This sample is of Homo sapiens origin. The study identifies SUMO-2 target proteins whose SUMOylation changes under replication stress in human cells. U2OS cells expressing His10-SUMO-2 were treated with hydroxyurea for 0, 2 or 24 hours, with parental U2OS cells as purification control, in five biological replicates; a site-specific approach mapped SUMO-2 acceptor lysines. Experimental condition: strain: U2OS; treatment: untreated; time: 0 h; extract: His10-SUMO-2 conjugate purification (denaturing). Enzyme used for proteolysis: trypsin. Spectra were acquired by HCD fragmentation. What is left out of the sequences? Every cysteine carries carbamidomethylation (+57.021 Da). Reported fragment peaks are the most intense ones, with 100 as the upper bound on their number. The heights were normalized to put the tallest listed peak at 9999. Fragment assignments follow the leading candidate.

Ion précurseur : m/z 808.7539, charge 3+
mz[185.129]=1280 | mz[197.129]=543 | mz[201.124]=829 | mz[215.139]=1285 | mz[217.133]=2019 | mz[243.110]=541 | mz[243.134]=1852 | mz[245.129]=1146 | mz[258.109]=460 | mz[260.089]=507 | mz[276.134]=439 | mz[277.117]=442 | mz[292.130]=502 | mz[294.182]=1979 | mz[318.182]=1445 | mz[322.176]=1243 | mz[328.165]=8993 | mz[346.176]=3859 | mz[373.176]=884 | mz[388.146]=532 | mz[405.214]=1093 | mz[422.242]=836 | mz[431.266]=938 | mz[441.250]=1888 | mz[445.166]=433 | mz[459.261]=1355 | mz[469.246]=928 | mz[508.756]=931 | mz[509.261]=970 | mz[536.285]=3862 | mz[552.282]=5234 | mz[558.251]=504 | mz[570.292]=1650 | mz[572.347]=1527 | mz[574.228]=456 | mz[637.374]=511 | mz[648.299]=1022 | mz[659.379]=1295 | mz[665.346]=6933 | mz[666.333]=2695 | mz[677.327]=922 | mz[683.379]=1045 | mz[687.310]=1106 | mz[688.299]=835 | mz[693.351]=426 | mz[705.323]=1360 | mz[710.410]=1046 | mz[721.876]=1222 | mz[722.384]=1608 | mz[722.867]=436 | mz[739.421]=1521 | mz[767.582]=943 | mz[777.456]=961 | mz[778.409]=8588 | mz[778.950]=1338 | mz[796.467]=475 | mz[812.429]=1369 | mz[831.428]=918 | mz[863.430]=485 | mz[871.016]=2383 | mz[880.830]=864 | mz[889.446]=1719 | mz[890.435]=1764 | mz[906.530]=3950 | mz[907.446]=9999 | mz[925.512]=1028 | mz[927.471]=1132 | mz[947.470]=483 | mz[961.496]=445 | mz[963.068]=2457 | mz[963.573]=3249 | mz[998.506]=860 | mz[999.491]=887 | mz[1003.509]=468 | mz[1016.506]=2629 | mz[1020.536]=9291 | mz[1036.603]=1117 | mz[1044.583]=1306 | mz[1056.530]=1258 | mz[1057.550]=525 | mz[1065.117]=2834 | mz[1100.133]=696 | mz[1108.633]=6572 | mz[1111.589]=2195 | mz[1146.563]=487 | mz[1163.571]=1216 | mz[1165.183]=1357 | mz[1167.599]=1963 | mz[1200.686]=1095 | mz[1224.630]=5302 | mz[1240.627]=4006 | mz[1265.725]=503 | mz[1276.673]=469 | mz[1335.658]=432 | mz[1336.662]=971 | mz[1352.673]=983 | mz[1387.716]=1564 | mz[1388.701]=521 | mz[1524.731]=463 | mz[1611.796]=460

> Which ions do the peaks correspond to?
- 294.18: y2
- 422.24: y3
- 536.29: y4
- 778.41: y6
- 907.45: y7
- 1020.54: y8
- 1167.60: y9
- 1224.63: y10
- 1352.67: y11
- 1524.73: y13
- 1611.80: y14
- 405.21: y3-NH3
- 648.30: y5-NH3
- 889.45: y7-H2O
- 890.44: y7-NH3
- 1003.51: y8-NH3
- 1335.66: y11-NH3
- 961.50: y17-NH3²⁺
- 322.18: b3-NH3
- 469.25: b4-NH3
- 570.29: b5-NH3
- 683.38: b6-NH3
- 796.47: b7-NH3
- 1240.63: b12-NH3
- 1387.72: b13-NH3
- 260.09: SGD internal
- 318.18: GFL internal
- 328.17: PFT-H2O internal
- 346.18: PFT internal
- 388.15: SGDQ internal
- 459.26: IPFT internal
- 572.35: PFTIL internal
- 659.38: PFTILS internal

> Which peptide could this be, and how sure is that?
1. QIPFTILSGDQGFLELENQFK | 99%

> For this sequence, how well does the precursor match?
Computed m/z 808.7530, giving +1.1 ppm error.